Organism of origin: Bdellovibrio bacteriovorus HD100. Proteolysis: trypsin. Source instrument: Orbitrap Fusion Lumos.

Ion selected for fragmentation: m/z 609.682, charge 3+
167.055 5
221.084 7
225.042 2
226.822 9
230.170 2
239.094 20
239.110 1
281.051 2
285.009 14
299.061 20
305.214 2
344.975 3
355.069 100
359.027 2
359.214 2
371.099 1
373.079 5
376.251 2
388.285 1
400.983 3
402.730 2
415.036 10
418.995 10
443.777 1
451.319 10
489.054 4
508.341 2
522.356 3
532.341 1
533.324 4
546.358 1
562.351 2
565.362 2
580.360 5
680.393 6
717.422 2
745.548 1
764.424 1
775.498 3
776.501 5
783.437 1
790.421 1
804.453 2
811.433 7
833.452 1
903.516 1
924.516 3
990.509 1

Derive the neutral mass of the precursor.
It comes to 1826.024 Da, via (m/z − 1.00728) × 3.

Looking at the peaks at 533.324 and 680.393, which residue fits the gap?
The residue mass of phenylalanine (F) is 147.068, which matches the gap of 147.069.

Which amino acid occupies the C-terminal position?
It is lysine (K).

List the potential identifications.
[+304.2071]-LDFMIVSHEK[+304.2071]
Chance of being right: 99%

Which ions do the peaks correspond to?
y1 451.32; b4 811.43; b3 680.39; y2 580.36; b2 533.32; b5 924.52; y3²⁺ 359.21; y4 804.45; y4²⁺ 402.73; y3 717.42; cleaved tag 305.21; y2-H2O 562.35; a4 783.44; y5 903.52

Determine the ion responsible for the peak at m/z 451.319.
You are looking at y1 at m/z 451.319, which corresponds to the last residue (K), charge 1+.

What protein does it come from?
Protein translocase subunit SecD (secD, Q6MKZ2), residues 202 to 211.

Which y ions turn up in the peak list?
y1, y2, y3, y4 and y5.